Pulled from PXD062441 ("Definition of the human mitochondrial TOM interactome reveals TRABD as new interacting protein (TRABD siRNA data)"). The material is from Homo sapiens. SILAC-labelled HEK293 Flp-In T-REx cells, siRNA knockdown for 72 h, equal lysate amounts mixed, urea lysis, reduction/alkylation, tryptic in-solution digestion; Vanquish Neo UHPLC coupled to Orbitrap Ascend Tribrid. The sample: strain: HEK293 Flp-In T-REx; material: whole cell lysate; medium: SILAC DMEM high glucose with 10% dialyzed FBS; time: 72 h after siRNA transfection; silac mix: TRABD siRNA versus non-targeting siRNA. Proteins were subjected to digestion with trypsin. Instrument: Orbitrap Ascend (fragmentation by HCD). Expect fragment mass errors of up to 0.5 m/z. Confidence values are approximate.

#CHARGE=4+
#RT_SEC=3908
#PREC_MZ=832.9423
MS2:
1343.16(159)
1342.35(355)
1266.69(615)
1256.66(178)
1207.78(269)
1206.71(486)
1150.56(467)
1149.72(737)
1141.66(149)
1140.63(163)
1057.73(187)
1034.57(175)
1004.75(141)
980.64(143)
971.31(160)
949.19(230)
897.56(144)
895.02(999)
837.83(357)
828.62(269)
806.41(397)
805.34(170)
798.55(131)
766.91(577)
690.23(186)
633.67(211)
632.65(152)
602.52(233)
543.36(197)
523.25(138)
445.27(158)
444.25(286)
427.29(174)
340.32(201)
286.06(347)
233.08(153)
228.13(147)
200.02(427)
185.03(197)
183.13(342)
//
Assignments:
ion	m/z
y1 +R[Label:13C(6)15N(4)]	185.03
y5	543.36
y15^2	806.41
y28^3	1034.57
b2 +LN	228.13
b19^2	1057.73
a2	200.02
prec-H2O^4	828.62
Possible sequences:
- LNSVQSSER[Label:13C(6)15N(4)]PLFLVHPIEGSTTVFHSLASR[Label:13C(6)15N(4)] - 0.60